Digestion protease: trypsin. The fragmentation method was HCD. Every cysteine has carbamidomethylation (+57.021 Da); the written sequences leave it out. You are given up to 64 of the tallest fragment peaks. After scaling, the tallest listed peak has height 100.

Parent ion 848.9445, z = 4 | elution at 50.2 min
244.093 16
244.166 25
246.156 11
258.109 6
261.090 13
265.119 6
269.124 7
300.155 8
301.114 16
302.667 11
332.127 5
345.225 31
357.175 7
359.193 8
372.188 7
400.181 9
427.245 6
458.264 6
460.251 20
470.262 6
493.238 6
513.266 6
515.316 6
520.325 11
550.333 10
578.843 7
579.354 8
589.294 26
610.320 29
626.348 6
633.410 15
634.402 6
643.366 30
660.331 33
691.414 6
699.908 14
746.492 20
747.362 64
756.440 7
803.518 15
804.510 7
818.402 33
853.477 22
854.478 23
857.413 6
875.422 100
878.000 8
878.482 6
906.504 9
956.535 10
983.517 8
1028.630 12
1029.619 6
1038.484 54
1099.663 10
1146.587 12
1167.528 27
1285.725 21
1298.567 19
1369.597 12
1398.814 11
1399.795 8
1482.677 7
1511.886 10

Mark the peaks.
{"244.093": "NE internal", "246.156": "y2", "258.109": "AGE internal", "261.090": "ME internal", "300.155": "GEL internal", "301.114": "NEG internal", "332.127": "AME internal", "345.225": "y3", "357.175": "INE internal", "400.181": "NEGV internal", "460.251": "y4", "470.262": "ELIN internal", "520.325": "b5", "550.333": "b11++", "578.843": "b12++", "589.294": "y5", "633.410": "b6", "643.366": "b13++", "660.331": "y6", "699.908": "b14++", "746.492": "b7", "747.362": "y7", "803.518": "b8", "818.402": "y8", "857.413": "y9-H2O", "875.422": "y9", "878.000": "b17++", "906.504": "b18++", "1028.630": "b10", "1038.484": "y10", "1099.663": "b11", "1167.528": "y11", "1285.725": "b13", "1298.567": "y12", "1369.597": "y13", "1398.814": "b14", "1482.677": "y14", "1511.886": "b15"}

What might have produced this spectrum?
ILGVHLLGPQAGELINEGVLAMEYGASAEDVAR - 99%

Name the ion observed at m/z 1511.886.
At m/z 1511.886 the ion is b15, which denotes the first 15 residues (ILGVHLLGPQAGELI), charge 1+.

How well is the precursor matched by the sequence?
+1.3 ppm, based on a calculated m/z of 848.9434.